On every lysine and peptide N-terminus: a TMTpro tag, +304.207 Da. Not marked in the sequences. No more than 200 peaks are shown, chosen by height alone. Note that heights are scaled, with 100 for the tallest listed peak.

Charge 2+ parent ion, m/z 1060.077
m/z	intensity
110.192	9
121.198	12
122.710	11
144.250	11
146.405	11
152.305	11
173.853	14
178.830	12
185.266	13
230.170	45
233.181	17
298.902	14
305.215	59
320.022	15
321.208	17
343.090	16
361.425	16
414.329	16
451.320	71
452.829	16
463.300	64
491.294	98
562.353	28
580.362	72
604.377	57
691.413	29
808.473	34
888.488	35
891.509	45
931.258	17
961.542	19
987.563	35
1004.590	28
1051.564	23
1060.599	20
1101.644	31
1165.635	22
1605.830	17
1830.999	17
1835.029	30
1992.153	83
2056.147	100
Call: WLSM[+15.9949]NVLM[+15.9949]LDEK
Probability: 99%
Mods: oxidation on M4 and oxidation on M8 | Molecular formula: C82[13C]14H157N17[15N]4O27S2 | Calculated mass: 2118.1350 Da | Cleavages seen: 7 of 11
Fragment ions: y1 451.32 | y2 580.36 | y4 808.47 | b1 491.29 | b2 604.38 | b3 691.41 | b6 1051.56 | y2-H2O 562.35 | y5-CH4SO 891.51 | y6-CH4SO 1004.59 | b5-CH4SO 888.49 | b6-CH4SO 987.56 | a1 463.30 | intact tag 305.22

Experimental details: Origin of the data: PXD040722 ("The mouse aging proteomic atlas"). Source species: Mus musculus. Conditions of this sample: strain: C57BL/6J; genotype: wild type; mixed in run: ages 6, 15, 24 and 30 months. The enzyme used for digestion was trypsin. Source instrument: Orbitrap Fusion Lumos.